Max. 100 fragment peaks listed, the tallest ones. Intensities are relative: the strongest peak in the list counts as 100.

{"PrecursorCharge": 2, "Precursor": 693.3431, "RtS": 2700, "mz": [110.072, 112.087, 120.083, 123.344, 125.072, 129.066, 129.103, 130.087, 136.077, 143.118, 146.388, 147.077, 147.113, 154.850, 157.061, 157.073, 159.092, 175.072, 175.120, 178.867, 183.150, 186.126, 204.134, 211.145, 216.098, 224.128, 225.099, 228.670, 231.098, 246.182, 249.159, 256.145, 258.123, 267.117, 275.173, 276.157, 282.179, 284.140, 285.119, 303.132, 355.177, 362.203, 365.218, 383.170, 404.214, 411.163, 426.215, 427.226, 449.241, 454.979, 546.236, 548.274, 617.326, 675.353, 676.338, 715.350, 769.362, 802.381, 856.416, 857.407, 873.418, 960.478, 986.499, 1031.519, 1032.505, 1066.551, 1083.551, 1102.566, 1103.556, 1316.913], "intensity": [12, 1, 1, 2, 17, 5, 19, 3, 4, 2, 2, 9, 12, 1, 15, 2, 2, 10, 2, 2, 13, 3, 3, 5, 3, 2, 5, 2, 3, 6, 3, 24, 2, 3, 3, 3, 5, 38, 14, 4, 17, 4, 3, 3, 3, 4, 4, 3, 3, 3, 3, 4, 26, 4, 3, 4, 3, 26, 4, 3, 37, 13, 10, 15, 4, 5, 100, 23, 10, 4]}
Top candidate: PWAASQQPASSAGK [99%]
Mods: none
Explained intensity: 37%
Bond coverage: 9 of 13
Precursor neutral mass: 1384.672 Da
Stretches of unproven order: P1-W2, S5-Q7, P8-A9
What each peak is: [(129.103, "y1-H2O"), (130.087, "y1-NH3"), (147.113, "y1"), (159.092, "immonium W"), (186.126, "y2-H2O"), (204.134, "y2"), (216.098, "int. SAG"), (256.145, "a2"), (275.173, "y3"), (284.140, "b2"), (303.132, "int. SSAG"), (355.177, "b3"), (362.203, "y4"), (426.215, "b4"), (449.241, "y5"), (617.326, "y7"), (769.362, "b7"), (856.416, "y9-NH3"), (960.478, "y10"), (1031.519, "y11"), (1102.566, "y12")]

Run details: The material is from Homo sapiens. Fragmentation was carried out by HCD.